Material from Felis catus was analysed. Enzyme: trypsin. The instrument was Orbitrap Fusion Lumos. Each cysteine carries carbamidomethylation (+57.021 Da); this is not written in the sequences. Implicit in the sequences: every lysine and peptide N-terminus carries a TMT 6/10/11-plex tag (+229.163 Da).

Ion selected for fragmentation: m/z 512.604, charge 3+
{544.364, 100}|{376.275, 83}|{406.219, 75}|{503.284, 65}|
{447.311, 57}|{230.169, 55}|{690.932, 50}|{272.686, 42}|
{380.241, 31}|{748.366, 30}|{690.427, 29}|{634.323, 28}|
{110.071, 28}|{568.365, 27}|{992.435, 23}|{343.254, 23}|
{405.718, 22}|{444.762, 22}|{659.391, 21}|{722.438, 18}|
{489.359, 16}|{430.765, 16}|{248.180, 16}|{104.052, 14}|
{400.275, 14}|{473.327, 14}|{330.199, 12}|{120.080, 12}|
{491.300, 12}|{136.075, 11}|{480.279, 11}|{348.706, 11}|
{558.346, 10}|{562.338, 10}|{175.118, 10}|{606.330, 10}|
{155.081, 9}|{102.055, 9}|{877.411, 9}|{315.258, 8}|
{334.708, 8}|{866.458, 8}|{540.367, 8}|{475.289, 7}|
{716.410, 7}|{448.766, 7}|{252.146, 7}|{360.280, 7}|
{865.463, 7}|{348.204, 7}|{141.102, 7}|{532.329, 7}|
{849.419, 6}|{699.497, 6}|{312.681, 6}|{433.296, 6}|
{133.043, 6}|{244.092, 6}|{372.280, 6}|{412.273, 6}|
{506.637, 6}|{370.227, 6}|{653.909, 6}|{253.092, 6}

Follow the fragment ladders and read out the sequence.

The neutral mass of the precursor (m/z 512.604, 3+) is 1534.790 Da.

The y ions, taken from the C-terminus, build up from water plus a proton (19.018):
y1 376.275: +357.257 = K(+229.16)
y2 447.311: +71.036 = A
y3 544.364: +97.053 = P
y4 659.391: +115.027 = D
The whole peptide (MH+) lies 876.41 above the last y ion, matching an unassigned stretch

Stepping through the b ions from the N-terminus, beginning from a proton (1.007):
b1 343.254: +342.247 = L/I with the terminal +229.16
b2 503.284: +160.030 = C(+57.02)
b3 634.323: +131.039 = M
b4 748.366: +114.043 = N
b5 877.411: +129.045 = E
b6 992.435: +115.024 = D
Gap from the last b ion to MH+ - H2O: 525.35 = an unassigned stretch

For the matched peptide, ICMNEDPAK, the calculated mass is 1534.789 Da. These steps cannot tell L from I.

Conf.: 0.99
Fragment ions:
m/z 376.275: y1
m/z 447.311: y2
m/z 544.364: y3
m/z 272.686: y3++
m/z 659.391: y4
m/z 330.199: y4++
m/z 343.254: b1
m/z 503.284: b2
m/z 634.323: b3
m/z 748.366: b4
m/z 877.411: b5
m/z 992.435: b6
m/z 315.258: a1
m/z 475.289: a2
m/z 606.330: a3
m/z 849.419: a5
m/z 244.092: NE internal
m/z 102.055: E immonium
m/z 104.052: M immonium
m/z 133.043: C(cam) immonium
m/z 230.169: whole tag